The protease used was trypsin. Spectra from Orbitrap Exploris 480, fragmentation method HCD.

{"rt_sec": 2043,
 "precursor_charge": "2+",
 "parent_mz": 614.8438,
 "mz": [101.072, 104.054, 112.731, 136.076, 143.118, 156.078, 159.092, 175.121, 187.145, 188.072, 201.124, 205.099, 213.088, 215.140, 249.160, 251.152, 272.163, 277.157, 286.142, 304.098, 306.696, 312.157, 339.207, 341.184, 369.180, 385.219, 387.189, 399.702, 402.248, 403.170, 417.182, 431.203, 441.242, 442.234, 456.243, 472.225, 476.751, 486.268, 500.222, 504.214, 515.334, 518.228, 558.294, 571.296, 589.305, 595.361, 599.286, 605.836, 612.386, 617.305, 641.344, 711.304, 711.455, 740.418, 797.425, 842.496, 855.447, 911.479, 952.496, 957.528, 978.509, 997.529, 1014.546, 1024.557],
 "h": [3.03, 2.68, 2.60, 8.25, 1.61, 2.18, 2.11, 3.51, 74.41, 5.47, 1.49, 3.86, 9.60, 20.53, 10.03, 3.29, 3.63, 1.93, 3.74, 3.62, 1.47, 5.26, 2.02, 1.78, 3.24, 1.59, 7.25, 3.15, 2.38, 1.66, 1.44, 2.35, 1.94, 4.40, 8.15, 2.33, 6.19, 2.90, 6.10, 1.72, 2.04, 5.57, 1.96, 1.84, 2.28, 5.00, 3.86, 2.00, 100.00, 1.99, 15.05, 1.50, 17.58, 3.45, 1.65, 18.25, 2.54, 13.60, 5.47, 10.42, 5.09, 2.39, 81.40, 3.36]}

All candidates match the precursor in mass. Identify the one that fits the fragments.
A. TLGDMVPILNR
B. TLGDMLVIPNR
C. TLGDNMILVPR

Final answer: A, TLGDMVPILNR. Series b and y, matched ions: 14 for A, 9 for B and 7 for C.

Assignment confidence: very strong
Identified fragments:
104.054	immonium M
175.121	y1
187.145	a2
215.140	b2
272.163	b3
286.142	int LGD
304.098	int GDM
306.696	y5^2
369.180	b4-18
385.219	y3-17
387.189	b4
402.248	y3
403.170	int GDMV
417.182	int LGDM
500.222	b5-18
515.334	y4
518.228	b5
589.305	a6
595.361	y5-17
599.286	b6-18
605.836	parent-18^2
612.386	y5
617.305	b6
711.455	y6
842.496	y7
957.528	y8
1014.546	y9